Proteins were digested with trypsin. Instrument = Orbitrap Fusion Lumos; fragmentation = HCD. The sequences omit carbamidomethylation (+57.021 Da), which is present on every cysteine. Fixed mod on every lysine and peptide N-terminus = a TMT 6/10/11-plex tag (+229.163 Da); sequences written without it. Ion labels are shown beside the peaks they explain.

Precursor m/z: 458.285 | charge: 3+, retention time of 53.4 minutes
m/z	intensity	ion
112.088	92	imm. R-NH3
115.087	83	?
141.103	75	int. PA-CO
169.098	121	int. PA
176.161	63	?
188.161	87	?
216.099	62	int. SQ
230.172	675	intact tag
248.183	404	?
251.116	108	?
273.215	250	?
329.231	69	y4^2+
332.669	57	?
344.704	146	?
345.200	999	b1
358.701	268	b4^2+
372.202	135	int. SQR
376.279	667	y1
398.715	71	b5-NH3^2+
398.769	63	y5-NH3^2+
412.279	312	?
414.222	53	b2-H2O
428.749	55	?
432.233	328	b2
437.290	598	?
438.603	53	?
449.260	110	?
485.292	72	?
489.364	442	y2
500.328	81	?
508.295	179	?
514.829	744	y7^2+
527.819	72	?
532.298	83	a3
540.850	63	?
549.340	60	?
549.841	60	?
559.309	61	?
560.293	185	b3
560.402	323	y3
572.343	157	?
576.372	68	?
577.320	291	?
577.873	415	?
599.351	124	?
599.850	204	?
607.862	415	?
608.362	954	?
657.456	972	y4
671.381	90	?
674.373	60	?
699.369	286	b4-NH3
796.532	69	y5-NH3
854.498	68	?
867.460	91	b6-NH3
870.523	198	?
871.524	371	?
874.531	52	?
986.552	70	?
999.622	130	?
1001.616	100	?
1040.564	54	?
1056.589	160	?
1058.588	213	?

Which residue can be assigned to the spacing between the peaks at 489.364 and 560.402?
For a gap of 71.038, the match is alanine (A), with residue mass 71.037.

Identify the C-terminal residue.
Lysine, K.

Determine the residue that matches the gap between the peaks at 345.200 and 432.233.
The residue mass of serine (S) is 87.032, which matches the gap of 87.033.

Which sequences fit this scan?
N[+0.9840]SQRPAIK (0.99)

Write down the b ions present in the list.
b1, b2, b3 and b4.